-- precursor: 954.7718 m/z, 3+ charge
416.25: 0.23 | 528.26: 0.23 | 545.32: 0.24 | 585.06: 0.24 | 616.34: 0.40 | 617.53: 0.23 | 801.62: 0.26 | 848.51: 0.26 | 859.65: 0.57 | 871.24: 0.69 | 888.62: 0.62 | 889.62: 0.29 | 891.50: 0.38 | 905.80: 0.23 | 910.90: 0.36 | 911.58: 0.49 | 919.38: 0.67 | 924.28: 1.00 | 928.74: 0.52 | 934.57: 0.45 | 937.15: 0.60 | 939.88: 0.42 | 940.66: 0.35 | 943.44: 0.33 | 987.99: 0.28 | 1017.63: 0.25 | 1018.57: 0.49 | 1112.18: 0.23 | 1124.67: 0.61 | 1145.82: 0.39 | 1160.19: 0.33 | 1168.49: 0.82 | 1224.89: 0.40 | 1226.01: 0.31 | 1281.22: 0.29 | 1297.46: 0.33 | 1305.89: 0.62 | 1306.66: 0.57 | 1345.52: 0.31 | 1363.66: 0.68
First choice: HDC(cam)DLLREQYEEEQESK(cam)AELQR
Match confidence: 85%
Chemical formula: C117H184N36O46S | Error: +1.7 ppm | Intensity explained: 36% | Source protein: Myosin-2 (Myh2, G3UW82) | Residues: 1345-1366 | Species: Mus musculus
Peak annotations:
416.25: 0.23 y3 | 528.26: 0.23 b4 | 545.32: 0.24 y4 | 585.06: 0.24 n/a | 616.34: 0.40 y5 or b14 3+ | 617.53: 0.23 n/a | 801.62: 0.26 y6 | 848.51: 0.26 y13 2+ | 859.65: 0.57 b13 2+ | 871.24: 0.69 y20 3+ | 888.62: 0.62 y7 | 889.62: 0.29 y7 13C | 891.50: 0.38 n/a | 905.80: 0.23 n/a | 910.90: 0.36 n/a | 911.58: 0.49 n/a | 919.38: 0.67 n/a | 924.28: 1.00 n/a | 928.74: 0.52 n/a | 934.57: 0.45 n/a | 937.15: 0.60 n/a | 939.88: 0.42 n/a | 940.66: 0.35 n/a | 943.44: 0.33 n/a | 987.99: 0.28 b15 2+ | 1017.63: 0.25 y8 | 1018.57: 0.49 n/a | 1112.18: 0.23 n/a | 1124.67: 0.61 n/a | 1145.82: 0.39 y9 | 1160.19: 0.33 n/a | 1168.49: 0.82 y18 2+ | 1224.89: 0.40 n/a | 1226.01: 0.31 n/a | 1281.22: 0.29 n/a | 1297.46: 0.33 n/a | 1305.89: 0.62 y20 2+ | 1306.66: 0.57 n/a | 1345.52: 0.31 n/a | 1363.66: 0.68 n/a

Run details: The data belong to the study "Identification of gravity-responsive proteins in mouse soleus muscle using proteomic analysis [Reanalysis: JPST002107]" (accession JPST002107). The biological material was derived from Mus musculus. The protease used was trypsin. Fragment spectra were generated by CID and measured on LTQ Orbitrap Elite. The fragment scans are low resolution (about ±0.5 m/z).